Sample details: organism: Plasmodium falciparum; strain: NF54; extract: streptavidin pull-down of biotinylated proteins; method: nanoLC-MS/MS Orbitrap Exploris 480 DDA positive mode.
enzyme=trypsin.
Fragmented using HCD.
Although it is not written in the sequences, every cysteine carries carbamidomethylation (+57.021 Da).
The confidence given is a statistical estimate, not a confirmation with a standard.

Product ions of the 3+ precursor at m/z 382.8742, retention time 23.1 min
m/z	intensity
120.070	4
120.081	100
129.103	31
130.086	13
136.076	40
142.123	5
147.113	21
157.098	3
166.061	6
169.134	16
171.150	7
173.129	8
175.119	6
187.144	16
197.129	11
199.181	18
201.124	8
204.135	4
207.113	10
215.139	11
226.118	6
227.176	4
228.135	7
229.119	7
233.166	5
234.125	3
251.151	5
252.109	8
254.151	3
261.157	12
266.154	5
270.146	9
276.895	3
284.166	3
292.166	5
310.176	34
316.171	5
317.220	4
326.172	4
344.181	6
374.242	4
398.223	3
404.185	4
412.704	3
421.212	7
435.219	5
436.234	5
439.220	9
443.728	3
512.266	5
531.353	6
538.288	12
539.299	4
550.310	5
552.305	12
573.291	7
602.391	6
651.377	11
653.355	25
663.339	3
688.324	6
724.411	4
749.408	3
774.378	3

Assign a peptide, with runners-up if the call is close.
FIHNFNINK
Match probability: 0.98

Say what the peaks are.
147.113 = y1, 374.242 = y3, 749.408 = y6, 261.157 = b2, 398.223 = b3, 512.266 = b4, 443.728 = b7++, 129.103 = y1-H2O, 130.086 = y1-NH3, 435.219 = b7-NH3++, 233.166 = a2, 120.081 = immonium F

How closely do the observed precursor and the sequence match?
By calculation the m/z is 382.8733, which means an error of +2.3 ppm.

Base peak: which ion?
The m/z 120.081 peak is immonium F, meaning the immonium ion of phenylalanine.

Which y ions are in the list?
y1, y3 and y6.

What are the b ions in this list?
b2, b3, b4 and b7.